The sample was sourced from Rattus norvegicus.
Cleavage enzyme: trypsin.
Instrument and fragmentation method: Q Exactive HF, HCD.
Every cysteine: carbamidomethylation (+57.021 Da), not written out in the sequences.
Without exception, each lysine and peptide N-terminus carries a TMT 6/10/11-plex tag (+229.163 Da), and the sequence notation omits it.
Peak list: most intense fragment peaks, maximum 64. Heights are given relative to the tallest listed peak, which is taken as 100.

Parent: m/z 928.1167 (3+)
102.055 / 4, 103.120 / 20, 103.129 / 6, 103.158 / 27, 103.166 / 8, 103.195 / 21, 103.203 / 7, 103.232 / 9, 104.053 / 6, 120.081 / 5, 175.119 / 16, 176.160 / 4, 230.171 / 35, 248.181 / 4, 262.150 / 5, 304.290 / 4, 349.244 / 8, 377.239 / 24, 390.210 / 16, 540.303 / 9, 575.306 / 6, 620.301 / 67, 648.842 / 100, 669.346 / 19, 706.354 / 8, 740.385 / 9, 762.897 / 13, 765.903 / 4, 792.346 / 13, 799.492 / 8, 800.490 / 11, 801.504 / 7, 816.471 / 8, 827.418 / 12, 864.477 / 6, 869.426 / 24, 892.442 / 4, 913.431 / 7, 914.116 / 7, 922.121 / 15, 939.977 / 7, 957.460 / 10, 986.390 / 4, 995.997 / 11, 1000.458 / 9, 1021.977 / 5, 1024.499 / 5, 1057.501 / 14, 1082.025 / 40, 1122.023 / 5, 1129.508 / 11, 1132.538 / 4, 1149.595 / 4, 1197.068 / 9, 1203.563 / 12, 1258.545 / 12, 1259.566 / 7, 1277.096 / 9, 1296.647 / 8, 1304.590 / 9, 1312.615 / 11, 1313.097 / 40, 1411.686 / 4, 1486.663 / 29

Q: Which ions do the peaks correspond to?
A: 102.055 -> imm(E), 104.053 -> imm(M), 120.081 -> imm(F), 175.119 -> y_1, 230.171 -> whole tag, 262.150 -> y_2, 349.244 -> a_1, 377.239 -> b_1, 390.210 -> y_3, 540.303 -> b_2, 575.306 -> y_8 2+, 620.301 -> y_5, 648.842 -> y_9 2+, 669.346 -> b_3, 706.354 -> y_10 2+, 740.385 -> b_4, 762.897 -> y_11 2+, 792.346 -> y_7, 827.418 -> y_12 2+, 869.426 -> b_5, 922.121 -> precursor-H2O 3+, 957.460 -> y_14 2+, 995.997 -> b_12 2+, 1000.458 -> b_6, 1021.977 -> y_15 2+, 1024.499 -> b_13 2+, 1057.501 -> y_16 2+, 1082.025 -> b_14 2+, 1122.023 -> y_17 2+, 1129.508 -> b_7, 1132.538 -> b_15 2+, 1149.595 -> y_8, 1197.068 -> b_16 2+, 1203.563 -> y_18 2+, 1258.545 -> b_8, 1486.663 -> b_10

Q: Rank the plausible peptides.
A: FYEAEMEELDFKGDTEQSR
Conf.: firm
Also possible: none